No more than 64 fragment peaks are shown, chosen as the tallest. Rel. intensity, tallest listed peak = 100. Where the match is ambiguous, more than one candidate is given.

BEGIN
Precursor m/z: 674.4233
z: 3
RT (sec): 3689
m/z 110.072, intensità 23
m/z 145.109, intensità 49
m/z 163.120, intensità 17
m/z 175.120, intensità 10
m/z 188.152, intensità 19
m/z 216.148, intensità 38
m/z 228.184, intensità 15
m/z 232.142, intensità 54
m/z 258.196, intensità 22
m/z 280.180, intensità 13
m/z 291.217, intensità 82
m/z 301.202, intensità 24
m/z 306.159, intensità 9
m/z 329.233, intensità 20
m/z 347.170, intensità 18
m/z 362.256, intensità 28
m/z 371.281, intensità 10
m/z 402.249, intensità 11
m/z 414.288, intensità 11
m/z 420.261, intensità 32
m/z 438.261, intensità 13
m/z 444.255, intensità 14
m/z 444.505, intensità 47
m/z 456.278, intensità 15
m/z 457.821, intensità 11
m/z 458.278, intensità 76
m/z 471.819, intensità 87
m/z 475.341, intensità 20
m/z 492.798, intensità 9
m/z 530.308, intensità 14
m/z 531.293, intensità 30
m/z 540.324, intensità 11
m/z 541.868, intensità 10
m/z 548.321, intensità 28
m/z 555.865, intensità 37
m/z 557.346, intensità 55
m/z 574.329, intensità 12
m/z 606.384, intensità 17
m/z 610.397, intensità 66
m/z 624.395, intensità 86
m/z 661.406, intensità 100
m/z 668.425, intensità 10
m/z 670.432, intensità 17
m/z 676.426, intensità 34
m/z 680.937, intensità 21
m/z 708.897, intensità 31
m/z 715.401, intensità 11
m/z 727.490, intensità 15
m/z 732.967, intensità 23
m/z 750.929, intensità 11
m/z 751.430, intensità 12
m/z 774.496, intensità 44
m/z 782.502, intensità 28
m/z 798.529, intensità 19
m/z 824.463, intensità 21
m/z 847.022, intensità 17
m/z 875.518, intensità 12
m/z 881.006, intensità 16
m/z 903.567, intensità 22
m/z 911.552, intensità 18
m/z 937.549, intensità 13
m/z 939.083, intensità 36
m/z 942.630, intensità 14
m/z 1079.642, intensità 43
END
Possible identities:
#1 (itraq4)-ALEVIK(itraq4)PAHILQEK(itraq4) - near certain
Molecular formula: C85[13C]9H161N22[15N]3O23; Theoretical neutral mass: 2020.2410 Da; Cleavages seen: 12 of 13; Protein match: Eukaryotic translation initiation factor 3 subunit A (EIF3A, Q14152); Residues: 533-546
Peak annotations: y1+ 291.217 | y2+ 420.261 | y3+ 548.321 | y4+ 661.406 | y5+ 774.496 | y6+ 911.552 | y6++ 456.278 | y8+ 1079.642 | y8++ 540.324 | y9++ 676.426 | y10++ 732.967 | y11++ 782.502 | y12++ 847.022 | y13++ 903.567 | b1+ 216.148 | b2+ 329.233 | b3+ 458.278 | b4+ 557.346 | b5+ 670.432 | b6+ 942.630 | b6++ 471.819 | b8++ 555.865 | b9++ 624.395 | b10++ 680.937 | y2-H2O+ 402.249 | y3-H2O+ 530.308 | y3-NH3+ 531.293 | a1+ 188.152 | prec-H2O+++ 668.425 | int. PAH 306.159 | imm H 110.072 | tag ion 145.109

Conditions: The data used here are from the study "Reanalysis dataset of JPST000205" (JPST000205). The sample was prepared from Homo sapiens. Sample details: strain: HCT116; material: cells; health: colorectal cancer; itraq mix: metastatic clone (116, 117) vs non-metastatic parent clone (114, 115). The protein sample was treated with trypsin for digestion. The peptides were measured on LTQ Orbitrap Velos.